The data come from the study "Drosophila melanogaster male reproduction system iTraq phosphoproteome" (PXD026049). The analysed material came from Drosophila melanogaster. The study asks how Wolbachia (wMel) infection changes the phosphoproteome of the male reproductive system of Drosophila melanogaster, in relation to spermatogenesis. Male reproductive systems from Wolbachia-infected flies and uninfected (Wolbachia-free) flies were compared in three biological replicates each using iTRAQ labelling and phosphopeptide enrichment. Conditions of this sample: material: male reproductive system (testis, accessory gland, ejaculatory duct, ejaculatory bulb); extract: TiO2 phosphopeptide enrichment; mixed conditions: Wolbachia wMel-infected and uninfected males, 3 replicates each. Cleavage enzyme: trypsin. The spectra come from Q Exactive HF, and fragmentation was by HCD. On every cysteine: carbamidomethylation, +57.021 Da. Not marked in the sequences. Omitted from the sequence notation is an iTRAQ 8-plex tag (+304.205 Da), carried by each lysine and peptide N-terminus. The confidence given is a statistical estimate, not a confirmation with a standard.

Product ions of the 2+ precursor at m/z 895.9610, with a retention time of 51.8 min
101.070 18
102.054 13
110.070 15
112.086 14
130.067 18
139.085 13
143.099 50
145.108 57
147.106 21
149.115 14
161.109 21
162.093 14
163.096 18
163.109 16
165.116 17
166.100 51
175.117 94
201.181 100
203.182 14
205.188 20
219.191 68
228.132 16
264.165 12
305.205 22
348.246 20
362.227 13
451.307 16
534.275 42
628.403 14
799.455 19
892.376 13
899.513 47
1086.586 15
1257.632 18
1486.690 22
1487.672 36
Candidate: GGDGDADAAELNLLR
Probability correct: 90%
Not ruled out: none
Elemental formula: C67[13C]7H123N22[15N]O28
Calculated monoisotopic mass: 1789.9113 Da
Explained intensity: 31%
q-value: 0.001
Stretches of unproven order: G2-D3, G4-D7, A8-E10, L11-L14
Fragment ions: imm E = 102.05, imm R-NH3 = 112.09, y1 = 175.12, intact tag = 305.21, b1 = 362.23, b3 = 534.28, y5 = 628.40, b7 = 892.38, y8 = 899.51, y12 = 1257.63, b13-NH3 = 1486.69